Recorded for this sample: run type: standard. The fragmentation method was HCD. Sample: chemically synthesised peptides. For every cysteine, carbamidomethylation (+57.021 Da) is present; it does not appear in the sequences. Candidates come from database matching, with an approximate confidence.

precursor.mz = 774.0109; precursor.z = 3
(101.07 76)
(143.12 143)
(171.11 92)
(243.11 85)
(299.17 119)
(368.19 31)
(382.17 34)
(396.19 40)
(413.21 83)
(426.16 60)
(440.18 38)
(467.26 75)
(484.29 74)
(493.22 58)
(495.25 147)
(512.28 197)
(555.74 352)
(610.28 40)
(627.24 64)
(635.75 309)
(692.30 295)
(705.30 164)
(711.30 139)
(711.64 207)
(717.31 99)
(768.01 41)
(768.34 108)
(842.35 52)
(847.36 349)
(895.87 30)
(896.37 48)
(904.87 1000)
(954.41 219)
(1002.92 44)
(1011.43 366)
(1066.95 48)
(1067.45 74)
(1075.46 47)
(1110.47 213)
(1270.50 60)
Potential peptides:
#1 GLQNVDFYLCPGNHPDASCR	99%
PTMs: only the fixed ones; Theoretical neutral mass: 2319.0161 Da; Explained intensity: 91%; Bonds covered: 11 of 19; Stretches of unproven order: G1-L2, F7-Y8, P11-N13, P15-D16, A17-R20
Assigned peaks:
| m/z | ion |
|---|---|
| 101.07 | imm. Q |
| 143.12 | a(2) |
| 171.11 | b(2) |
| 243.11 | int QN |
| 299.17 | b(3) |
| 396.19 | b(4)-NH3 |
| 413.21 | b(4) |
| 426.16 | int DFY |
| 484.29 | a(5) |
| 493.22 | y(4) |
| 495.25 | b(5)-NH3 |
| 512.28 | b(5) |
| 555.74 | y(10)^2+ |
| 610.28 | b(6)-NH3 |
| 627.24 | y(11)-NH3^2+ |
| 635.75 | y(11)^2+ |
| 692.30 | y(12)^2+ |
| 705.30 | y(6) |
| 717.31 | y(18)^3+ |
| 768.01 | p-H2O^3+ |
| 768.34 | p-NH3^3+ |
| 842.35 | y(7) |
| 847.36 | y(14)^2+ |
| 895.87 | y(15)-H2O^2+ |
| 896.37 | y(15)-NH3^2+ |
| 904.87 | y(15)^2+ |
| 954.41 | y(16)^2+ |
| 1002.92 | y(17)-NH3^2+ |
| 1011.43 | y(17)^2+ |
| 1066.95 | y(18)-NH3^2+ |
| 1067.45 | y(18)-NH3^2+ isotope |
| 1075.46 | y(18)^2+ |
| 1110.47 | y(10) |
| 1270.50 | y(11) |